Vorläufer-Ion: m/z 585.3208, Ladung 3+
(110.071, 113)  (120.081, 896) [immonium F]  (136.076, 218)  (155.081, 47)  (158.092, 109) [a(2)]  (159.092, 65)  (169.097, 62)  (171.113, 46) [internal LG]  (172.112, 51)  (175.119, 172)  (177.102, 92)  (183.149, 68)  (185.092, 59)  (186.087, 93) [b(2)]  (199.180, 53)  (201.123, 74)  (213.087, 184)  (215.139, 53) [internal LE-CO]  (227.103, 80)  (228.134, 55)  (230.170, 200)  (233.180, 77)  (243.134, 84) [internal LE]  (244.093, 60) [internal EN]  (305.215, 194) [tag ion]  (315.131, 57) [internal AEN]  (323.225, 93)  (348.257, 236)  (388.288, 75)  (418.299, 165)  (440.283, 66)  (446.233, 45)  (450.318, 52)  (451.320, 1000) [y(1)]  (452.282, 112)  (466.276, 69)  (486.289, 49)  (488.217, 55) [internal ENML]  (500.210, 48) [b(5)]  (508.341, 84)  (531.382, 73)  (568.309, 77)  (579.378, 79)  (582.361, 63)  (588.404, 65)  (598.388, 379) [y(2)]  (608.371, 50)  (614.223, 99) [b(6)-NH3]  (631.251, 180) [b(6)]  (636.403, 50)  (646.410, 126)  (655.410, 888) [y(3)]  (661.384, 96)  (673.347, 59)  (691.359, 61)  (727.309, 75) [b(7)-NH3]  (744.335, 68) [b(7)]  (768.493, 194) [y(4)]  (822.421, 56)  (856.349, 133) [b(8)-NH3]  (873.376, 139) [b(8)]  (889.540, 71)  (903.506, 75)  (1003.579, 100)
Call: NAAENMLEILGFK(tmtpro)
ID confidence: 99%
Lower-ranked matches: none found
Modified residues: a TMTpro tag on K13
Monoisotopic mass: 1752.9405 Da
Share of listed intensity explained: 56%
Cleavages seen: 9 of 12
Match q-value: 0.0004
From protein: Double-stranded RNA-binding protein Staufen homolog 1 (Stau1, Q66HP4)
Position in protein: 320-332
Protein's organism: Rattus norvegicus
Observed mass: 1752.941 Da
Order not fixed by the main ion series: N1-A2, A3-N5

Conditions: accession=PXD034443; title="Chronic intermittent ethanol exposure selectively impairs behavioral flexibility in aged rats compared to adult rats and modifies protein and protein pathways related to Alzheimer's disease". The sample was prepared from Rattus norvegicus. For digestion, trypsin was used. Run on Q Exactive HF.